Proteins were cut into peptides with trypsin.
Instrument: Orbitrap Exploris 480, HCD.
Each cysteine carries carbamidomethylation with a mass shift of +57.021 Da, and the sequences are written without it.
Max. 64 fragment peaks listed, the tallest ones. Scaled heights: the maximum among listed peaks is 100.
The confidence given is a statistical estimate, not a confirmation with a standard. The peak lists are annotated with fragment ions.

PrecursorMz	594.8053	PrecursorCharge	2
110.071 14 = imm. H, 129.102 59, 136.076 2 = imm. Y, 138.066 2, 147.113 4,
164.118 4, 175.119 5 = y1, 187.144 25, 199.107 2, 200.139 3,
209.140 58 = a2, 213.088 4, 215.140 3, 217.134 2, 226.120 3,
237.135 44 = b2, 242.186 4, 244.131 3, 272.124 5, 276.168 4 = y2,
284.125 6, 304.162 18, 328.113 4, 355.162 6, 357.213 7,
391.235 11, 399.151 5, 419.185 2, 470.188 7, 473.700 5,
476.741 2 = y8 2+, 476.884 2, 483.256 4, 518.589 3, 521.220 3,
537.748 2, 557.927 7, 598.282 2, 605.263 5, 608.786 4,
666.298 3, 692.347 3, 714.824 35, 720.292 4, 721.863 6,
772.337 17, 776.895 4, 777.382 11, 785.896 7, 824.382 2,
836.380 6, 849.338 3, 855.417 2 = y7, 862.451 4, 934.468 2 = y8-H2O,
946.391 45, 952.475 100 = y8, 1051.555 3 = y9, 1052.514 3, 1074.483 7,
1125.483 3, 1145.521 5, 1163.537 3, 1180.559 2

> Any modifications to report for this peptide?
No, none.

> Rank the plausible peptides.
HVPYSLSETR
Estimated probability: 99%
Likely interfering peptide: IKDPDAAKPEDWDER (3+), giving b2 = 242.19; y2 = 304.16; b3 = 357.21; y5 = 720.29; y6 = 849.34; y7 = 946.39; y8 = 1074.48; y9 = 1145.52